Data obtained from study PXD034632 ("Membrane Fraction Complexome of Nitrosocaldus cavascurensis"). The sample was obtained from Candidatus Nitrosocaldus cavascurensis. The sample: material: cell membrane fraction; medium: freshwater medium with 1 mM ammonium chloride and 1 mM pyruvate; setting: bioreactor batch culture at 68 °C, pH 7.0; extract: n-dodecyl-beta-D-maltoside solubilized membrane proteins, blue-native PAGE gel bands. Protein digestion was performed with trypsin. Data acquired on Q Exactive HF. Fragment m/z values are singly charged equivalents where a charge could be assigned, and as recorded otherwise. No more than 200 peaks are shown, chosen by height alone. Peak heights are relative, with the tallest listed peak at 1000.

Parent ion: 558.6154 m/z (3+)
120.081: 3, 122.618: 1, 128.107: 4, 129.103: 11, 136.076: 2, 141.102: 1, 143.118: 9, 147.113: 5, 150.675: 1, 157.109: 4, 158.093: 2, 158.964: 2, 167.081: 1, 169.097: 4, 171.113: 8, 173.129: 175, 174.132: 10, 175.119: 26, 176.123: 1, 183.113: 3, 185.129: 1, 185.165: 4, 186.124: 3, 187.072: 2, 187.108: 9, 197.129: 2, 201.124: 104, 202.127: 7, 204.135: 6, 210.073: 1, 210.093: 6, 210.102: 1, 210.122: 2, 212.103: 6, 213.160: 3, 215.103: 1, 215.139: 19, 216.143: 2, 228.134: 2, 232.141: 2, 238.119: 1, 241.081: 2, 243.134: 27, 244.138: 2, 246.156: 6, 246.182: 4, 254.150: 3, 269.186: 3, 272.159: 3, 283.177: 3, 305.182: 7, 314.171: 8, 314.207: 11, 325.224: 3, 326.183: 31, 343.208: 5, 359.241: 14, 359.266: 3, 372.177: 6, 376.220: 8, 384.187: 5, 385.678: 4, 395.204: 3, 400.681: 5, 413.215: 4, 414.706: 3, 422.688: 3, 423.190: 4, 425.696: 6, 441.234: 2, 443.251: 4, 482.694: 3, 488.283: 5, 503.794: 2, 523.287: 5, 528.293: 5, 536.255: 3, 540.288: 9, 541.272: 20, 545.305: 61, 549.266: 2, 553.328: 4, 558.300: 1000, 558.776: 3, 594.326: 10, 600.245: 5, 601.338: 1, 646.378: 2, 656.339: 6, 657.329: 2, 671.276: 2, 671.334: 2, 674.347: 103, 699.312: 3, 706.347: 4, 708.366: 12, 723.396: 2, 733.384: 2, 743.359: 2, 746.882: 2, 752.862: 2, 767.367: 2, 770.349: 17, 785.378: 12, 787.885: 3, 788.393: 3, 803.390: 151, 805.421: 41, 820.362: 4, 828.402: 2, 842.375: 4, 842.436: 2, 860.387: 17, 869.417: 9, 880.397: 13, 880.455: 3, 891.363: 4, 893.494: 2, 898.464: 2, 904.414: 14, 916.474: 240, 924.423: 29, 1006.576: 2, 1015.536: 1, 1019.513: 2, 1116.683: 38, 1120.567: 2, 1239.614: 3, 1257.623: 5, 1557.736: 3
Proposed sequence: VAVM(ox)HTDVPNAFATGK, probability 0.90
Modifications: oxidation on M4 | Chemical formula: C73H116N20O23S | Theoretical neutral mass: 1672.8243 Da | Error: +0.0 ppm | Explained intensity: 8% | Bond coverage: 14 of 15 | Source protein: Protease HtpX homolog (htpX, A0A2K5AS29) | Taxon: Candidatus Nitrosocaldus | Observed mass: 1672.824 Da
What each peak is: imm F = 120.08, y1-H2O = 129.10, a2 = 143.12, y1 = 147.11, b2 = 171.11, y2-H2O = 186.12, y2-NH3 = 187.11, y2 = 204.14, y3 = 305.18, y4 = 376.22, b7 2+ = 385.68, y5 = 523.29, y6 = 594.33, b7-CH4SO = 706.35, y7 = 708.37, y14-H2O 2+ = 743.36, b7 = 770.35, y15 2+ = 787.89, y8-NH3 = 788.39, y8 = 805.42, b8 = 869.42, y10 = 1019.51, y11 = 1120.57, y12-H2O = 1239.61, y12 = 1257.62, y15-NH3 = 1557.74